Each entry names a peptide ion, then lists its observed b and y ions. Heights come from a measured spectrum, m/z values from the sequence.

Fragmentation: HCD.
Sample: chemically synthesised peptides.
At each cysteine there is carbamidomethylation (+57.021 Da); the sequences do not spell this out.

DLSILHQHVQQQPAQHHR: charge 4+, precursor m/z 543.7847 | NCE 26
175.119 [3] (y1); 225.122 [1] (y3++); 229.118 [12] (b2); 289.151 [1] (y4++);
312.178 [3] (y2); 316.150 [6] (b3); 373.196 [4] (y6++); 410.215 [2] (y10+++);
429.234 [1] (b4); 437.226 [1] (y7++); 449.237 [4] (y3); 455.901 [1] (y11+++);
472.751 [2] (b8++); 476.585 [1] (b12+++); 498.587 [2] (y12+++); 501.255 [2] (y8++);
522.285 [2] (b9++); 532.615 [1] (b14+++); 542.318 [1] (b5); 565.284 [4] (y9++);
577.295 [5] (y4); 581.968 [25] (y14+++); 586.315 [2] (b10++); 614.818 [3] (y10++);
619.663 [14] (y15+++); 620.987 [1] (b16+++); 648.674 [100] (y16+++); 650.344 [1] (b11++);
666.673 [1] (b17+++); 679.377 [1] (b6); 683.348 [2] (y11++); 714.373 [4] (b12++);
745.385 [8] (y6); 747.377 [3] (y12++); 798.418 [1] (b14++); 815.907 [3] (y13++);
862.447 [1] (b15++); 872.449 [2] (y14++); 873.444 [1] (y7); 944.495 [1] (b8)

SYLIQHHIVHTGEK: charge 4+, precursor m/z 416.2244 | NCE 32
147.113 [45] (y1); 217.616 [2] (y4++); 251.103 [84] (b2); 276.155 [12] (y2);
286.145 [30] (y5++); 333.177 [55] (y3); 335.680 [11] (y6++); 353.189 [8] (y9+++);
364.187 [11] (b3); 392.222 [11] (y7++); 433.570 [24] (y11+++); 434.225 [100] (y4);
460.751 [80] (y8++); 471.265 [27] (y12+++); 529.281 [98] (y9++); 571.283 [90] (y5);
593.310 [26] (y10++); 649.852 [72] (y11++); 670.352 [90] (y6); 706.394 [19] (y12++);
783.436 [76] (y7); 920.495 [98] (y8); 1057.554 [16] (y9)

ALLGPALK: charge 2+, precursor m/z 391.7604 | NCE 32
147.113 [6] (y1); 185.128 [37] (b2); 214.647 [4] (y4++); 260.197 [21] (y2);
299.700 [1] (y6++); 331.234 [4] (y3); 356.242 [1] (y7++); 428.287 [32] (y4);
452.287 [15] (b5); 485.308 [66] (y5); 598.392 [100] (y6); 711.476 [4] (y7)

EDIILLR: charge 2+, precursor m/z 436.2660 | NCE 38
175.119 [80] (y1); 245.077 [25] (b2); 288.203 [38] (y2); 401.287 [100] (y3);
514.371 [90] (y4); 627.455 [31] (y5); 742.482 [8] (y6)

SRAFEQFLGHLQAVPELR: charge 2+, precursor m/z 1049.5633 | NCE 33
175.119 [60] (y1); 244.140 [8] (b2); 288.203 [100] (y2); 514.298 [65] (y4);
587.294 [10] (b10++); 591.289 [30] (b5); 613.367 [6] (y5); 684.404 [10] (y6);
707.865 [25] (b12++); 743.383 [37] (b13++); 792.918 [20] (b14++); 812.462 [9] (y7);
925.547 [19] (y8); 1119.627 [35] (y10); 1232.711 [8] (y11); 1507.838 [11] (y13);
1810.923 [6] (b16)

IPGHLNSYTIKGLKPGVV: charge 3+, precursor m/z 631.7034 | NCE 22
118.086 [17] (y1); 211.144 [27] (b2); 217.155 [9] (y2); 371.229 [21] (y4);
399.266 [30] (y8++); 405.224 [21] (b4); 455.808 [12] (y9++); 492.251 [13] (b9++);
499.324 [10] (y5); 518.309 [10] (b5); 612.840 [27] (b11++); 641.351 [16] (b12++);
669.429 [100] (y7); 688.401 [20] (y13++); 697.893 [24] (b13++); 744.943 [47] (y14++);
761.941 [22] (b14++); 797.524 [26] (y8); 813.472 [11] (y15++); 841.983 [75] (y16++);
882.447 [10] (b8); 888.512 [21] (b17++); 890.509 [42] (y17++); 983.495 [21] (b9);
1096.579 [44] (b10)

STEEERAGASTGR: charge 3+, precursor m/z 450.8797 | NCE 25
175.119 [3] (y1); 189.087 [13] (b2); 232.140 [1] (y2); 246.132 [1] (y5++);
333.188 [2] (y3); 388.212 [4] (y8++); 420.220 [3] (y4); 452.733 [11] (y9++);
491.257 [1] (y5); 517.255 [32] (y10++); 548.279 [2] (y6); 581.776 [100] (y11++);
619.316 [2] (y7); 632.300 [9] (y12++)

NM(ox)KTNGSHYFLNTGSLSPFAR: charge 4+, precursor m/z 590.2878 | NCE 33
175.119 [23] (y1); 245.642 [35] (y4++); 262.086 [12] (b2); 289.158 [6] (y5++);
390.181 [4] (b3); 393.224 [17] (y3); 399.510 [3] (b10+++); 443.695 [7] (b8++);
490.277 [100] (y4); 525.227 [11] (b9++); 577.309 [75] (y5); 598.761 [14] (b10++);
623.308 [6] (y17+++); 655.303 [19] (b11++); 690.393 [17] (y6); 712.325 [20] (b12++);
762.849 [3] (b13++); 777.425 [15] (y7); 791.359 [6] (b14++); 834.447 [11] (y8);
834.875 [3] (b15++)

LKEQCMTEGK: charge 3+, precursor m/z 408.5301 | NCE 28
147.113 [45] (y1); 204.134 [52] (y2); 330.163 [12] (b5++); 333.177 [22] (y3);
363.151 [11] (y6++); 434.225 [76] (y4); 555.750 [100] (y9++); 565.265 [29] (y5);
659.318 [13] (b5)

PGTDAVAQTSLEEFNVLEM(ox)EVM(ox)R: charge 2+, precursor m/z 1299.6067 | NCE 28
175.119 [45] (y1); 371.156 [76] (b4); 442.193 [78] (b5); 541.262 [100] (b6);
612.299 [74] (b7); 697.301 [28] (y5); 740.357 [70] (b8); 826.343 [43] (y6);
841.405 [54] (b9); 928.437 [42] (b10); 939.427 [71] (y7); 1038.496 [41] (y8);
1041.521 [36] (b11); 1152.539 [57] (y9); 1170.564 [56] (b12); 1428.650 [54] (y11);
1557.692 [54] (y12); 1659.786 [39] (b16); 1757.808 [41] (y14); 1858.856 [35] (y15)